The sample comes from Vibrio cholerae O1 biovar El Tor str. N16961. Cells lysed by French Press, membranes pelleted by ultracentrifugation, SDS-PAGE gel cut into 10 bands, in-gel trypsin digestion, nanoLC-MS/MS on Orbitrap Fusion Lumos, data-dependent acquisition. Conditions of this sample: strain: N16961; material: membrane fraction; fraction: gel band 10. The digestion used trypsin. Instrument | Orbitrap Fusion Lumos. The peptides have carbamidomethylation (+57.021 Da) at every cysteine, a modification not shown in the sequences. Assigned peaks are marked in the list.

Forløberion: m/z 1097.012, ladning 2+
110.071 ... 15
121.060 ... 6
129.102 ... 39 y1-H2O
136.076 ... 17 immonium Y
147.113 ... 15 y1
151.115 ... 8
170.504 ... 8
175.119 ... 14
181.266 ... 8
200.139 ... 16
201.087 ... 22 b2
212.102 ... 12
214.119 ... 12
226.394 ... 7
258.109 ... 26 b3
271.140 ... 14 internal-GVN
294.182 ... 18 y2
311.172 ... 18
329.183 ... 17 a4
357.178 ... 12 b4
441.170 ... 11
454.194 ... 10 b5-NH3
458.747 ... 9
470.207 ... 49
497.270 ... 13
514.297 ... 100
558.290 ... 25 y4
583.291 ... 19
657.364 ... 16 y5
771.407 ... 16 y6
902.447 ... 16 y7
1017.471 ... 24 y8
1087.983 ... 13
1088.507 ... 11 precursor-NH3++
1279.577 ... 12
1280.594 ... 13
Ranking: {"AEGVNIENSYVDMNVTYFK": 0.99}
PTMs: none | Explained intensity: 45% | Cleavages seen: 10 of 18 | From protein: Lipoprotein (VC_0973, Q9KTC9) | Location: 76-94 | Taxon: Vibrio cholerae | Measured neutral mass: 2192.009 Da